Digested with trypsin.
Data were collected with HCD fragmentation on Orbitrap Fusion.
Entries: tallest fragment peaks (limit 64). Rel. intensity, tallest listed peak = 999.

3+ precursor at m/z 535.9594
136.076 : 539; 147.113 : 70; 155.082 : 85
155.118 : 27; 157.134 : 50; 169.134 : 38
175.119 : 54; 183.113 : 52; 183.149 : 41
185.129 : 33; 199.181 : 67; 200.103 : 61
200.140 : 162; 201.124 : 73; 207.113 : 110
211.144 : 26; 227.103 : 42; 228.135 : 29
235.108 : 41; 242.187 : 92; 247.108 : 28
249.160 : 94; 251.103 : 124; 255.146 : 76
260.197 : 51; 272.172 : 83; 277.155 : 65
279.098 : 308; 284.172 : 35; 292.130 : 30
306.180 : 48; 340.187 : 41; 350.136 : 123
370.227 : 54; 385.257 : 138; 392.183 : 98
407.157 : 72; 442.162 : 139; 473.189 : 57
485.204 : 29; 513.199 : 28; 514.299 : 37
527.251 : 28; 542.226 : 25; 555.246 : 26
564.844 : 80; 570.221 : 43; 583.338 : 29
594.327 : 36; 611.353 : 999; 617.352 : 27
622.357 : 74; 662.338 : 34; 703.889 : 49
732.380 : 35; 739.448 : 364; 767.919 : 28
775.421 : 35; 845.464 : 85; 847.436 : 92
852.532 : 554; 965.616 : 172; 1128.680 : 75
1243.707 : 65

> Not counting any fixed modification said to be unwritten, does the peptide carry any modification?
None to report.

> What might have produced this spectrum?
AGAYDYILKPELPR
Estimated confidence: 99%

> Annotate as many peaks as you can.
y1	175.119
y2	272.172
y3	385.257
y4	514.299
y5	611.353
y5++	306.180
y6	739.448
y6++	370.227
y7	852.532
y8	965.616
y9	1128.680
y9++	564.844
y10	1243.707
y10++	622.357
y11++	703.889
y13++	767.919
b3	200.103
y2-NH3	255.146
y5-NH3	594.327
LP-CO internal	183.149
AY-CO internal	207.113
LP internal	211.144
PE internal	227.103
AY internal	235.108
LK internal	242.187
YI-CO internal	249.160
YD-CO internal	251.103
YI internal	277.155
YD internal	279.098
GAY internal	292.130
PEL internal	340.187
AYD internal	350.136
DYI internal	392.183
GAYD internal	407.157
YDY internal	442.162
AYDY internal	513.199
YDYI internal	555.246
immonium Y	136.076

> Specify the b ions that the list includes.
b3.

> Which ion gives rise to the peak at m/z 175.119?
mz=175.119; ion=y1; description=the last residue (R), charge 1+

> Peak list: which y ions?
y1, y2, y3, y4, y5, y6, y7, y8, y9, y10, y11 and y13.